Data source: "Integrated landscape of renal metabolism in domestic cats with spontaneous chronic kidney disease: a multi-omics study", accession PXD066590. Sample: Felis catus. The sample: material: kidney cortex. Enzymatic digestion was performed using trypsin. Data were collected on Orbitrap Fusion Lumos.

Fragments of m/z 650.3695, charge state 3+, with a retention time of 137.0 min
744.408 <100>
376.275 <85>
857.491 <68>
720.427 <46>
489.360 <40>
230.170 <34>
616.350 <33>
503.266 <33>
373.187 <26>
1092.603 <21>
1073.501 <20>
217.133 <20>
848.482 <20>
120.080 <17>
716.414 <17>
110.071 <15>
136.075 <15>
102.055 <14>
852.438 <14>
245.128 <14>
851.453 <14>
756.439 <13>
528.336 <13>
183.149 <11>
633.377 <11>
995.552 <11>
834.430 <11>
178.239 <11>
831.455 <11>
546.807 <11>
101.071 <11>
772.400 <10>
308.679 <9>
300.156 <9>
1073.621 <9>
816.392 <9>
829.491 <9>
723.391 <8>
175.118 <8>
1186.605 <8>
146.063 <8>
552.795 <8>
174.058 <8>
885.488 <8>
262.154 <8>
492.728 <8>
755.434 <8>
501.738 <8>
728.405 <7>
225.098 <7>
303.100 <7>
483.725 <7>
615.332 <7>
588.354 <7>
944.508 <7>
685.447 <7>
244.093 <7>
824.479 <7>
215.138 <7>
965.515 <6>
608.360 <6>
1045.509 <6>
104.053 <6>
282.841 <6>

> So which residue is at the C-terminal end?
K, lysine.

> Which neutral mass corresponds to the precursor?
(m/z − 1.00728) × 3 = 1948.087 Da.

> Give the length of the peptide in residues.
13 residues in total.

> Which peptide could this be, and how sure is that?
1. (tmt)-GSELQLPFQAC(cam)LK(tmt) 0.99

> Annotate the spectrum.
101.071 [Q immonium], 102.055 [E immonium], 120.080 [F immonium], 217.133 [internal PF-28], 230.170 [tag ion], 245.128 [internal PF], 373.187 [internal PFQ], 376.275 [y1], 489.360 [y2], 503.266 [b3], 546.807 [y7^2], 588.354 [a4], 616.350 [b4], 716.414 [a5], 720.427 [y4], 744.408 [b5], 829.491 [a6], 831.455 [y5-17], 848.482 [y5], 857.491 [b6], 995.552 [y6], 1092.603 [y7]

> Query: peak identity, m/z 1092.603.
The annotation at m/z 1092.603 is y7, which stands for the last 7 residues (PFQACLK), charge 1+.

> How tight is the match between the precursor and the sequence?
The calculated m/z comes out at 650.3692, for an error of +0.5 ppm.

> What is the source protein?
MPN domain-containing protein (PRPF8, A0ABI8AJX8), residues 1921 to 1933.

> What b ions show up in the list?
b3, b4, b5 and b6.